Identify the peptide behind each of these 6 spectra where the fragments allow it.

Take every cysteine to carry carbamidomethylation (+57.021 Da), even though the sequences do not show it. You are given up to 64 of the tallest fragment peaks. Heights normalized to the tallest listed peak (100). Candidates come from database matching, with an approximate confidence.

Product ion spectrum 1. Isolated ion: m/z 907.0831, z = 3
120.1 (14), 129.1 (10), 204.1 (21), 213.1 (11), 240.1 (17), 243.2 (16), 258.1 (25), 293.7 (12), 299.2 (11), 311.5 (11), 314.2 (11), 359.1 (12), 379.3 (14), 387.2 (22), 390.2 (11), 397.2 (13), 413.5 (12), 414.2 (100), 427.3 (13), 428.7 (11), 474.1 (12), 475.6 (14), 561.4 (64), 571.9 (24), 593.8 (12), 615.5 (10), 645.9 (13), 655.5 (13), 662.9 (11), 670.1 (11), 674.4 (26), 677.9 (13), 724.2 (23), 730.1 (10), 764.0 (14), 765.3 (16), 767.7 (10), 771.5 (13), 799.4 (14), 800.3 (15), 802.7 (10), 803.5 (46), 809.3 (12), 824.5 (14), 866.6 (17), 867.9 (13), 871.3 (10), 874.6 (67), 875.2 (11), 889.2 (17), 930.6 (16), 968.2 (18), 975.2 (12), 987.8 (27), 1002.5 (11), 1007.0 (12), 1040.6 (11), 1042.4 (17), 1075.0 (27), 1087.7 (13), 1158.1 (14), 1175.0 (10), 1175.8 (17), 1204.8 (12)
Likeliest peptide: EQFSQGS[+79.9663]PSNCLETSLAEIFPLGK - 60%; or EQFSQGSPS[+79.9663]NCLETSLAEIFPLGK - 25%; or EQFS[+79.9663]QGSPSNCLETSLAEIFPLGK - 10%
Observed mass: 2718.227 Da
Peak annotations for the leading candidate:
120.1  F immonium
129.1  y1-H2O
204.1  y2
240.1  b2-H2O
258.1  b2
299.2  y3-H2O
387.2  b3-H2O
414.2  y4
561.4  y5
674.4  y6
724.2  b13-H3PO4²⁺
764.0  b13-H2O²⁺
803.5  y7
987.8  y9
1158.1  y21²⁺
1175.8  y11

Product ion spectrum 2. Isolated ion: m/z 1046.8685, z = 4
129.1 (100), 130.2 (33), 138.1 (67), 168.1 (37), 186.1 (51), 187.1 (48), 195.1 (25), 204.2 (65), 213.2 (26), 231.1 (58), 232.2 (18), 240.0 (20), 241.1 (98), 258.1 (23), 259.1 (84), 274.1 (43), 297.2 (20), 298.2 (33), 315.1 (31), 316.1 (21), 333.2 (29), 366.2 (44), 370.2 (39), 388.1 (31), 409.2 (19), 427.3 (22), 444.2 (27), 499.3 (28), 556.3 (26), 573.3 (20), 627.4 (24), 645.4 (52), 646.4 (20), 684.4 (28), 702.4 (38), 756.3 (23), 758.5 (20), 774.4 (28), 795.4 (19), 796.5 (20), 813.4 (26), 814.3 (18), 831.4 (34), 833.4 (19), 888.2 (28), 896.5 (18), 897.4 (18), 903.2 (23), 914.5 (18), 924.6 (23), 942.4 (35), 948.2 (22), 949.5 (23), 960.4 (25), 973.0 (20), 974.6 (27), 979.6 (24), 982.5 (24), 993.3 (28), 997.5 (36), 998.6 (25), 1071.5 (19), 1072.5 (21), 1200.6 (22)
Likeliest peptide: no reliable match
Observed mass: 4183.445 Da

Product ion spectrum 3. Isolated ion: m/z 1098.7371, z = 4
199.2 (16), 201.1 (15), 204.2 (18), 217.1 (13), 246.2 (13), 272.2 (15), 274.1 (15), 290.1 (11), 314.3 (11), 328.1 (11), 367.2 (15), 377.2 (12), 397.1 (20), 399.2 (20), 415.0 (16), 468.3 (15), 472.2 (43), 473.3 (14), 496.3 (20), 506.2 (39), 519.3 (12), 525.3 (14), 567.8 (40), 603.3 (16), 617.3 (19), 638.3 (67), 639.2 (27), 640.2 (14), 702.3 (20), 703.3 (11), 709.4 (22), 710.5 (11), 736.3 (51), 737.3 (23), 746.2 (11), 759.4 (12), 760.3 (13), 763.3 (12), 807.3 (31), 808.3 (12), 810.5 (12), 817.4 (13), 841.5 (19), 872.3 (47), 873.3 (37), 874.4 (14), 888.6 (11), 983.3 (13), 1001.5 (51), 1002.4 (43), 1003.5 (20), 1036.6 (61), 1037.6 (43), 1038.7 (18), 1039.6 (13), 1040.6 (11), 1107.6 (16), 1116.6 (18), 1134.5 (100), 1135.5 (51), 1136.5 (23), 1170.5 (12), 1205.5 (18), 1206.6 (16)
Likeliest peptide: none found
Observed mass: 4390.919 Da

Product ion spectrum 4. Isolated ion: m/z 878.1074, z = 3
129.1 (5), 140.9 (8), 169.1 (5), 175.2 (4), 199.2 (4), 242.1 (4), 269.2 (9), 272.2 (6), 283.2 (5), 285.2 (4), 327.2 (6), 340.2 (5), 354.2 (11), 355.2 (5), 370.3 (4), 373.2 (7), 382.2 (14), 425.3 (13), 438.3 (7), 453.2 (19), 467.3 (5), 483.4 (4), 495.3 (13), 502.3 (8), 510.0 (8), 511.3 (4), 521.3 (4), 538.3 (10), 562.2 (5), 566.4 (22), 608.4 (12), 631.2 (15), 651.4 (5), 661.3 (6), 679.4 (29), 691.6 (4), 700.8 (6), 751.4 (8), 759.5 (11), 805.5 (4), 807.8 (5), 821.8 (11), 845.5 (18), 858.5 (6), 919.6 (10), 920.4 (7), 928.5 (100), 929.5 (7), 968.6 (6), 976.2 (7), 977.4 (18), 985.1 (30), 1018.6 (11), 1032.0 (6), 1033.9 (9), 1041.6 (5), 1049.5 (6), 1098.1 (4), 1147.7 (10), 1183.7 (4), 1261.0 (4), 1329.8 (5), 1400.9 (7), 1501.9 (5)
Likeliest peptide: APGGGLILPGSLTAS[+79.9663]LECVKEETPR - 95%
Theoretical neutral mass: 2631.2979 Da; Bond coverage: 13 of 24; Observed mass: 2631.300 Da
Peak annotations:
169.1  b2
175.2  y1
272.2  y2
283.2  b4
340.2  b5
373.2  y3
425.3  a6
453.2  b6
502.3  y4
510.0  y8²⁺
566.4  b7
631.2  y5 or y10²⁺
651.4  a8
679.4  b8
700.8  y12-H3PO4²⁺
759.5  y6
845.5  prec-H3PO4³⁺
858.5  y7
928.5  b19-H2O²⁺ or y17-H3PO4²⁺
968.6  y17-H2O²⁺
977.4  y17²⁺
985.1  y18-H3PO4²⁺
1018.6  y8
1033.9  y18²⁺
1041.6  y19-H3PO4²⁺
1098.1  y20-H3PO4²⁺
1183.7  y23-H3PO4²⁺
1329.8  y11-H3PO4
1400.9  y12-H3PO4
1501.9  y13-H3PO4

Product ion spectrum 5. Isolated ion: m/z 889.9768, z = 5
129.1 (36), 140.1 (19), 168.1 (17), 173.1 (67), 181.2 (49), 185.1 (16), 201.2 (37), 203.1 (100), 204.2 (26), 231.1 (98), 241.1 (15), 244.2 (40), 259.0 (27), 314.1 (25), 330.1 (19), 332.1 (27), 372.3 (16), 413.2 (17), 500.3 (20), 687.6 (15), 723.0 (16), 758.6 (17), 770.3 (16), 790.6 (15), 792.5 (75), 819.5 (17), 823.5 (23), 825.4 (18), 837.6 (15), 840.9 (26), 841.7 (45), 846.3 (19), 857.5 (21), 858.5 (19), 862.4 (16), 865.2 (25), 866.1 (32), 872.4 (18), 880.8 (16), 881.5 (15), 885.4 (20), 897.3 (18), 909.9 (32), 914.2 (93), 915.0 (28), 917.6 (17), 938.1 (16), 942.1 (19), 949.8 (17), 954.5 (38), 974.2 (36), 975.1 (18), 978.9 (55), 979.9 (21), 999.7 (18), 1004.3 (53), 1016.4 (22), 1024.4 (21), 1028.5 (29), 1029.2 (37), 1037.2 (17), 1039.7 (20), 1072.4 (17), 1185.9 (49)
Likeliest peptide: unassigned
Observed mass: 4444.848 Da

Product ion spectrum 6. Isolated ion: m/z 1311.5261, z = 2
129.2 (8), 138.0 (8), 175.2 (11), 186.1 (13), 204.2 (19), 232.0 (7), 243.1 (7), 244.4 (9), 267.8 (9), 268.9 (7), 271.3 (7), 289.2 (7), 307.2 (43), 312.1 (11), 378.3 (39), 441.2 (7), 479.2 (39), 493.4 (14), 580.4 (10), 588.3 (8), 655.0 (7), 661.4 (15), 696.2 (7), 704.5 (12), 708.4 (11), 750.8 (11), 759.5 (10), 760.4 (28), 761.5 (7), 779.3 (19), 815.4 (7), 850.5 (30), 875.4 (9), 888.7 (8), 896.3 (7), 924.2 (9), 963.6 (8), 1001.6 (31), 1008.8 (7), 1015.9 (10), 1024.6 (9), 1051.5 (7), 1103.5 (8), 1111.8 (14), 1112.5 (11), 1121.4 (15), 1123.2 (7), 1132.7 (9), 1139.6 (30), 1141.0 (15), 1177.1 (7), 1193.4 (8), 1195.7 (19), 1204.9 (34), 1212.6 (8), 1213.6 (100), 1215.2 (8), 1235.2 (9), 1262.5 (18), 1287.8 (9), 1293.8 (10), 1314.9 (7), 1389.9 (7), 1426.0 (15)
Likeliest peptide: KGGSYSQAASSDS[+79.9663]AQGSDVS[+79.9663]LTACK - 65%; or KGGSYSQAASSDSAQGS[+79.9663]DVS[+79.9663]LTACK - 30%
Observed mass: 2621.038 Da
Peak annotations for the leading candidate:
129.2  y1-H2O
186.1  b2
243.1  b3
289.2  y2-H2O
307.2  y2
312.1  b4-H2O
378.3  y3
479.2  y4
493.4  b5
580.4  b6
661.4  y6-H3PO4
704.5  b15-H3PO4²⁺
708.4  b7
759.5  y6
760.4  y7-H3PO4
779.3  b8
850.5  b9
875.4  y8-H3PO4
1015.9  b20²⁺
1024.6  b11
1123.2  b22²⁺
1139.6  b12
1262.5  prec-H3PO4²⁺

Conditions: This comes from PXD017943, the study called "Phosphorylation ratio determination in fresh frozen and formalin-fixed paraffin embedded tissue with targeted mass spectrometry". Organism of origin: Homo sapiens. The measurements were made on Orbitrap Fusion Lumos. Fragment masses are of low resolution, good to about 0.5 m/z.